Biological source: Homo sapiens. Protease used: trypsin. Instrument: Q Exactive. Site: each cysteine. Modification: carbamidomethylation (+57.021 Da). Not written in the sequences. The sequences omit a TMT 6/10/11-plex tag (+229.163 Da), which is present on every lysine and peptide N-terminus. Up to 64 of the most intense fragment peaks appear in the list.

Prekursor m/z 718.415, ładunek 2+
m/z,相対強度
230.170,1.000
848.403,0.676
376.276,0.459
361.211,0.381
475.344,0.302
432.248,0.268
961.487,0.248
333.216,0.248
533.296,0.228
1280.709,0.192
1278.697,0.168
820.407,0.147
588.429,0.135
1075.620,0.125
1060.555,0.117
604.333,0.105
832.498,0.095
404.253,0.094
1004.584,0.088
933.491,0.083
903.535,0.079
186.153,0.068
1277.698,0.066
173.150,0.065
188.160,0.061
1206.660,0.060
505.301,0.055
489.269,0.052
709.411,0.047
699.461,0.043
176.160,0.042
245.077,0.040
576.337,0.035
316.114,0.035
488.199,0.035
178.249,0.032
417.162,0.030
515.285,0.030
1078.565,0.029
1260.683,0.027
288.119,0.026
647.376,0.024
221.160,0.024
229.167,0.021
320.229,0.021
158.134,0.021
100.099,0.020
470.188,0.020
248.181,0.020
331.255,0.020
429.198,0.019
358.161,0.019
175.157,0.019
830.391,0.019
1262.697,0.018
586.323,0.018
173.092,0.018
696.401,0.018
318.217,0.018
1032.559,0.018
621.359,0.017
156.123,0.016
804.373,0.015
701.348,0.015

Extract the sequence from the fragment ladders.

Precursor at m/z 718.415 and 2+, hence neutral mass 1434.815 Da.

The y series is read from the C-terminus and starts from water plus a proton (19.018):
y1 376.276: +357.258 = K(+229.16)
y2 475.344: +99.068 = V
y3 588.429: +113.085 = L/I
y5 832.498: +244.069 = possibly D + E, or M(+15.99) + P
y6 903.535: +71.037 = A
y7 1004.584: +101.049 = T
y8 1075.620: +71.036 = A
Difference between MH+ and the last y ion: 360.20 = M with the terminal +229.16

Here is the b series, read from the N-terminus and starting from a proton (1.007):
b1 361.211: +360.204 = M with the terminal +229.16
b2 432.248: +71.037 = A
b3 533.296: +101.048 = T
b4 604.333: +71.037 = A
b6 848.403: +244.070 = possibly D + E, or M(+15.99) + P
b7 961.487: +113.084 = L/I
b8 1060.555: +99.068 = V
Interval from the last b ion to the full peptide (MH+ less H2O): 357.26 = K(+229.16)

These singly charged ions give only part of the sequence: MATA[244.070]LVK. Mass does not tell L from I, so L stands for either.

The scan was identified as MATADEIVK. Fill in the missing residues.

DE accounts for the 244.070 gap (calc. 244.070).
Calculated mass 1434.816 Da; observed 1434.815 Da.

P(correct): 99%
Peak labels: 230.170 -> intact tag, 848.403 -> b6, 376.276 -> y1, 361.211 -> b1, 475.344 -> y2, 432.248 -> b2, 961.487 -> b7, 333.216 -> a1, 533.296 -> b3, 820.407 -> a6, 588.429 -> y3, 1075.620 -> y8, 1060.555 -> b8, 604.333 -> b4, 832.498 -> y5, 404.253 -> a2, 1004.584 -> y7, 933.491 -> a7, 903.535 -> y6, 505.301 -> a3, 709.411 -> parent-18(2+), 699.461 -> y4-18, 245.077 -> DE internal, 576.337 -> a4, 316.114 -> ADE internal, 417.162 -> TADE internal, 515.285 -> b3-18, 288.119 -> TAD internal, 429.198 -> ADEI internal, 358.161 -> DEI internal, 830.391 -> b6-18, 586.323 -> b4-18, 173.092 -> AT internal, 1032.559 -> a8, 701.348 -> b5-18